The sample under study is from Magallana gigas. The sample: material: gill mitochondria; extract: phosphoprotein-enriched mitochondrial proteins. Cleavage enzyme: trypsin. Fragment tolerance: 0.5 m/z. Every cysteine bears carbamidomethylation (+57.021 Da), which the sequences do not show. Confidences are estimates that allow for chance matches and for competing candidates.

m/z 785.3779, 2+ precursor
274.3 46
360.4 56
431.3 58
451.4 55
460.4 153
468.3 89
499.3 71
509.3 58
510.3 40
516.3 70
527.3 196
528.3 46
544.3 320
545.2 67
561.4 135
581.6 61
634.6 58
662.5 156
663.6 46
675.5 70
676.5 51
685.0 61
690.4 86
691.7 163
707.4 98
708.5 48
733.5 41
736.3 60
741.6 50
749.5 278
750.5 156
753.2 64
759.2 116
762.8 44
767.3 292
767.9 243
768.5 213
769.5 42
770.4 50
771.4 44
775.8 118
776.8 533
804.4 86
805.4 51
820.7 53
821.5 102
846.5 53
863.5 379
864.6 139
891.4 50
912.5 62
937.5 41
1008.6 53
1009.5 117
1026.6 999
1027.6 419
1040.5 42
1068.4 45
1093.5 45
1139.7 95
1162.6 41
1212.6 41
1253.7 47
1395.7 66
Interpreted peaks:
m/z 274.3: y2 +VR
m/z 460.4: y4 +SV
m/z 561.4: y5 +T
m/z 662.5: y6 +T
m/z 749.5: y7 +S
m/z 863.5: y8 +N
m/z 1026.6: y9 +Y
m/z 1139.7: y10 +I
m/z 1253.7: y11 +N
m/z 685.0: y12++ +D
m/z 431.3: b4
m/z 544.3: b5 +I
m/z 707.4: b6 +Y
m/z 821.5: b7 +N
m/z 1009.5: b9 +ST
m/z 1395.7: b13
m/z 846.5: y8-NH3
m/z 1008.6: y9-H2O
m/z 527.3: b5-NH3
m/z 690.4: b6-NH3
m/z 804.4: b7-NH3
m/z 891.4: b8-NH3
m/z 1093.5: b10-NH3
m/z 516.3: a5
m/z 776.8: prec-H2O++
m/z 528.3: b5-NH3 M+1
m/z 545.2: b5 M+1
m/z 663.6: y6 M+1
m/z 708.5: b6 M+1
m/z 750.5: y7 M+1
m/z 805.4: b7-NH3 M+1
m/z 864.6: y8 M+1
m/z 1027.6: y9 M+1
Best hit: SNDNIYNSTTSVVR, 99%
Chemical formula: C64H104N20O26
Precursor mass error: -1.2 ppm
Intensity explained: 68%
Bond coverage: 11 of 13
Precursor neutral mass: 1568.741 Da
Stretches of unproven order: S1-N2, S11-V12